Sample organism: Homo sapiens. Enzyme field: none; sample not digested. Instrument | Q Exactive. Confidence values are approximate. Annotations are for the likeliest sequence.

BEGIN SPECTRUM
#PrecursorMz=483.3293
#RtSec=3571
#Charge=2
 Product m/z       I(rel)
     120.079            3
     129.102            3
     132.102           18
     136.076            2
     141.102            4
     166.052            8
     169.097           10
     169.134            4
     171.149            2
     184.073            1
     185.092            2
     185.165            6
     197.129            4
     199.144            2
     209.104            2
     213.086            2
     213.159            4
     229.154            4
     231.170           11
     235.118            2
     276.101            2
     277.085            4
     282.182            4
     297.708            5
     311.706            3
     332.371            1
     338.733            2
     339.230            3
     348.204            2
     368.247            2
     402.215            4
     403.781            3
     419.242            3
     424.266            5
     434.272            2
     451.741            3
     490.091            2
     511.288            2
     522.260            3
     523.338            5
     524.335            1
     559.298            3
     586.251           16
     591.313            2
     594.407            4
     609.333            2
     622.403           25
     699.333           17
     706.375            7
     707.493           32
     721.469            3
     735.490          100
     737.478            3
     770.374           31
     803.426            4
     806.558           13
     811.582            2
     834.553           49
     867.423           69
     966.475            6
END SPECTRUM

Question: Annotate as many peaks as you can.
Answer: 132.102 -> y1 +L, 231.170 -> y2 +V, 811.582 -> y7, 424.266 -> b4, 523.338 -> b5 +V, 622.403 -> b6 +V, 311.706 -> b6²⁺, 735.490 -> b7 +L, 368.247 -> b7²⁺, 834.553 -> b8 +V, 213.159 -> y2-H2O, 594.407 -> a6, 707.493 -> a7, 806.558 -> a8, 171.149 -> int VV-CO, 199.144 -> int VV

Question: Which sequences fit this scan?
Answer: GPIRVVLVL [high]

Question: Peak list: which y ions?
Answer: y1, y2 and y7.

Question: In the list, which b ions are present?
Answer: b4, b5, b6, b7 and b8.

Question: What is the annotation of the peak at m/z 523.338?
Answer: The m/z 523.338 peak is b5, meaning the first 5 residues (GPIRV), charge 1+.

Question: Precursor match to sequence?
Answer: Against the calculated m/z of 483.3289, the error is +0.7 ppm.